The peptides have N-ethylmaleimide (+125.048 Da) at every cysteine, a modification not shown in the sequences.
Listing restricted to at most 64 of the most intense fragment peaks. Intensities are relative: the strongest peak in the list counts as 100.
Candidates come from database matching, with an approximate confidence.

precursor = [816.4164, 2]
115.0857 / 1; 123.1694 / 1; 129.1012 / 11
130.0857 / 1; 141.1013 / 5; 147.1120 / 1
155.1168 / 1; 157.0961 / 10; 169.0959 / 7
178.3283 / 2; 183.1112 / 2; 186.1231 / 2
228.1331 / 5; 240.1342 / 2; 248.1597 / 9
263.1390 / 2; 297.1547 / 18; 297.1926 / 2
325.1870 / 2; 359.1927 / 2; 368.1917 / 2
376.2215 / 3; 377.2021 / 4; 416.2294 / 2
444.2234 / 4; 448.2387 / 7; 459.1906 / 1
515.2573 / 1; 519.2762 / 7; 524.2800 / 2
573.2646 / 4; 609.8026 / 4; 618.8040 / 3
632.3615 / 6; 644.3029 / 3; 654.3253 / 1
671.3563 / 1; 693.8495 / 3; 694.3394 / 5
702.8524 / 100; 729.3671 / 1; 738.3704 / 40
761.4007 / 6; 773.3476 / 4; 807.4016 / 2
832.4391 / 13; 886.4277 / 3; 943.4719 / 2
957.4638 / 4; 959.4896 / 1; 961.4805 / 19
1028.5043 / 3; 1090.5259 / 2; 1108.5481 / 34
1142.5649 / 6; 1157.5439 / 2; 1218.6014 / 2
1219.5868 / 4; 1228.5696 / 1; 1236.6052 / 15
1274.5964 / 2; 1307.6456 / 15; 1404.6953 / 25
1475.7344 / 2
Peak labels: {"129.1012": "a2+", "130.0857": "y1-NH3+", "141.1013": "int AP-CO", "147.1120": "y1+", "157.0961": "b2+", "169.0959": "int AP", "228.1331": "b3+", "240.1342": "int APA", "248.1597": "y2+", "297.1547": "int PAQ", "297.1926": "a4+", "325.1870": "b4+", "359.1927": "y3-H2O+", "368.1917": "int APAQ", "377.2021": "y3+", "444.2234": "int PAQF", "448.2387": "y4+", "519.2762": "y5+", "524.2800": "b6+", "573.2646": "int PAQFE", "609.8026": "y11-H2O++", "618.8040": "y11++", "632.3615": "y6+", "644.3029": "int PAQFEA", "654.3253": "y12++", "693.8495": "y13-H2O++", "694.3394": "y13-NH3++", "702.8524": "y13++", "729.3671": "y14-H2O++", "738.3704": "y14++", "761.4007": "y7+", "807.4016": "prec-H2O++", "832.4391": "y8+", "943.4719": "y9-H2O+", "961.4805": "y9+", "1108.5481": "y10+", "1218.6014": "y11-H2O+", "1219.5868": "y11-NH3+", "1236.6052": "y11+", "1307.6456": "y12+", "1404.6953": "y13+", "1475.7344": "y14+"}
Candidates:
  GVAPAQFEAELAAETK (confidence 99%)
Calculated monoisotopic mass: 1630.8203 Da
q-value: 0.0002
Precursor neutral mass: 1630.818 Da

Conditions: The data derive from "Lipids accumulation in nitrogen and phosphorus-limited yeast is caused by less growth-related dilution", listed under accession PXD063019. Species listed for the study: Yarrowia lipolytica and Rhodotorula toruloides. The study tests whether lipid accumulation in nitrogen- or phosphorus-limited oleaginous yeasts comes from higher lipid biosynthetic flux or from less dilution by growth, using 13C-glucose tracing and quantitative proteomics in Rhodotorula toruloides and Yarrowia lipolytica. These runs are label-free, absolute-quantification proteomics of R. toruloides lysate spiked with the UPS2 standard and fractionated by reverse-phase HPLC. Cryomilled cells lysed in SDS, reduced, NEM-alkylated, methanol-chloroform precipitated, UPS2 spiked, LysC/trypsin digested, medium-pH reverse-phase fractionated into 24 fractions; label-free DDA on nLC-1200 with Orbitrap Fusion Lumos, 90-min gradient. Sample details: strain: IFO0880; material: cells; method: label-free data-dependent acquisition, Orbitrap Fusion Lumos. Proteolysis: trypsin. The technique used to fragment the peptides was HCD.